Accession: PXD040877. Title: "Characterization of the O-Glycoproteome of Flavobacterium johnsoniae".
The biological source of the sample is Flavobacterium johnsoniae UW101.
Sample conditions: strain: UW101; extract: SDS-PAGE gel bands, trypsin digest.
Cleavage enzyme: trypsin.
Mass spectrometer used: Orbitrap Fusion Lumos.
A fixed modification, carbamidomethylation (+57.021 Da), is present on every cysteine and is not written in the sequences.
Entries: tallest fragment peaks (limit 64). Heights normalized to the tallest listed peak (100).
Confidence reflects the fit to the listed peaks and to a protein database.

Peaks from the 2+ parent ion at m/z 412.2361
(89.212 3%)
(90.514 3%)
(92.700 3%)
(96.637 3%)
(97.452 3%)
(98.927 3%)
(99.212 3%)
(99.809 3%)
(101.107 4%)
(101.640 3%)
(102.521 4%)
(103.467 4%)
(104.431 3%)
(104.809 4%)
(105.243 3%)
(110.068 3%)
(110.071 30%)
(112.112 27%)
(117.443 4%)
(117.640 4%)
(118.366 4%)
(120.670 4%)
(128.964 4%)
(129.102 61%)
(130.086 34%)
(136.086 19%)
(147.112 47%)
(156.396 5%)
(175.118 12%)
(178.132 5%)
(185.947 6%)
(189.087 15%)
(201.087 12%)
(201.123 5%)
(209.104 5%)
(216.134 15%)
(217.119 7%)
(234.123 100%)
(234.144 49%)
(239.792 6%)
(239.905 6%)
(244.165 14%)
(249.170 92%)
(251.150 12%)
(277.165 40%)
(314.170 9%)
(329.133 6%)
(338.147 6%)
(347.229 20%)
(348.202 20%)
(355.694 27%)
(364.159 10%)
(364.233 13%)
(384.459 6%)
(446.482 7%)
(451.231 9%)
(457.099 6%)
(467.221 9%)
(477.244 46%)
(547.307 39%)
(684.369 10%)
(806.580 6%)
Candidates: {"(+26.02)-IHAELSK": "90%"}
Mods: an acetaldehyde adduct on the N-terminus | Explained intensity: 62% | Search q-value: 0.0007 | Precursor neutral mass: 822.458 Da | Order taken from the database: none
Assigned peaks: 101.11 Imm-K | 110.07 Imm-H | 112.11 a1 | 129.10 y1-H2O | 130.09 y1-NH3 | 147.11 y1 | 201.09 internal AE | 201.12 internal LS | 209.10 internal HA | 216.13 y2-H2O | 217.12 y2-NH3 | 234.14 y2 | 249.17 a2 | 277.17 b2 | 314.17 internal AEL | 338.15 internal HAE | 347.23 y3 | 348.20 b3 | 451.23 internal HAEL | 477.24 b4 | 547.31 y5 | 684.37 y6